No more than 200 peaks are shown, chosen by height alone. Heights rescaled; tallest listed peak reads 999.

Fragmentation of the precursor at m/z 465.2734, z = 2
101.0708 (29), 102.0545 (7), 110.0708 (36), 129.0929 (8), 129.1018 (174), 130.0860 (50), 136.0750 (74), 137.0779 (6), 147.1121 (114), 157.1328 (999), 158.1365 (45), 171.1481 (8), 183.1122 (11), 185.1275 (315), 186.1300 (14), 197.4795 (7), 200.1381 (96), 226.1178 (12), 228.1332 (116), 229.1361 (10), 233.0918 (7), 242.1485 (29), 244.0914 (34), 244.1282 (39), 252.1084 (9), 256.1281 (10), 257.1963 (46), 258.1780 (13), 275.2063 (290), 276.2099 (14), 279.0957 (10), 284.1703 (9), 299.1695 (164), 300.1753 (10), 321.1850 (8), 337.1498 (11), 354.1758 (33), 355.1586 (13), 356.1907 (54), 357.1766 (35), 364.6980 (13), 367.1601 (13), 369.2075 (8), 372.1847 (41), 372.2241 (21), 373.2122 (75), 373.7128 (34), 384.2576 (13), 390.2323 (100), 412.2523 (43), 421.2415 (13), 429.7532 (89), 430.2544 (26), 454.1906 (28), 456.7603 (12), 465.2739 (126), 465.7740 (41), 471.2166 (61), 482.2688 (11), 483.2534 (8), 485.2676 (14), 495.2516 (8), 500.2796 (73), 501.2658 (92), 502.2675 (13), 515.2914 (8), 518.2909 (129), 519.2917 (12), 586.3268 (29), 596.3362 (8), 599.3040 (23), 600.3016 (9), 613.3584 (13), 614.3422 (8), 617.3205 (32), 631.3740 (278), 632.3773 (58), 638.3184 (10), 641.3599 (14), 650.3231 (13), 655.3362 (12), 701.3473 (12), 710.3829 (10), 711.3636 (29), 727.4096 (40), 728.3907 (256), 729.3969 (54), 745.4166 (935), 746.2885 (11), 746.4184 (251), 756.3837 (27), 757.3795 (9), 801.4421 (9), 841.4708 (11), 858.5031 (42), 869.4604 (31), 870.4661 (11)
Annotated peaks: 101.0708 (imm Q), 129.1018 (y1-H2O+), 130.0860 (y1-NH3+), 147.1121 (y1+), 157.1328 (a2+), 158.1365 (a2+ 13C), 185.1275 (b2+), 186.1300 (b2+ 13C), 200.1381 (internal LN-CO), 228.1332 (internal LN), 229.1361 (internal LN 13C), 242.1485 (internal LQ), 244.0914 (internal QD), 244.1282 (internal DK), 257.1963 (y2-H2O+), 258.1780 (y2-NH3+), 275.2063 (y2+), 276.2099 (y2+ 13C), 299.1695 (b3+), 300.1753 (b3+ 13C), 356.1907 (internal NLQ), 357.1766 (internal LQD), 364.6980 (y6-NH3++), 372.1847 (internal QDK), 372.2241 (y3-H2O+), 373.2122 (y6++), 373.7128 (y6++ 13C), 384.2576 (a4+), 390.2323 (y3+), 412.2523 (b4+), 421.2415 (y7-NH3++), 429.7532 (y7++), 430.2544 (y7++ 13C), 456.7603 (p-NH3++), 465.2739 (p++), 465.7740 (p++ 13C), 471.2166 (internal NLQD), 485.2676 (internal LQDK), 500.2796 (y4-H2O+), 501.2658 (y4-NH3+), 502.2675 (y4-NH3+ 13C), 518.2909 (y4+), 519.2917 (y4+ 13C), 613.3584 (y5-H2O+), 614.3422 (y5-NH3+), 631.3740 (y5+), 632.3773 (y5+ 13C), 655.3362 (b6+), 727.4096 (y6-H2O+), 728.3907 (y6-NH3+), 729.3969 (y6-NH3+ 13C), 745.4166 (y6+), 746.4184 (y6+ 13C), 841.4708 (y7-NH3+), 858.5031 (y7+)
Peptide: ALNLQDKK - confident, 99%
Error: -2.1 ppm | Bond coverage: 7 of 7 | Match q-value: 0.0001 | Taxon: Vibrio cholerae

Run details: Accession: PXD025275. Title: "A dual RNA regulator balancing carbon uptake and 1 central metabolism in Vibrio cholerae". Species: Vibrio cholerae O1 biovar El Tor str. N16961. Sample details: material: cell lysate immunoprecipitate; genotype: wild type with SPA-tagged vcdP over-expression plasmid; treatment: anti-FLAG pull-down; medium: LB; time: mid-log phase. Enzyme: trypsin. The peptide ions were fragmented by HCD; the mass spectrometer was Q Exactive Plus.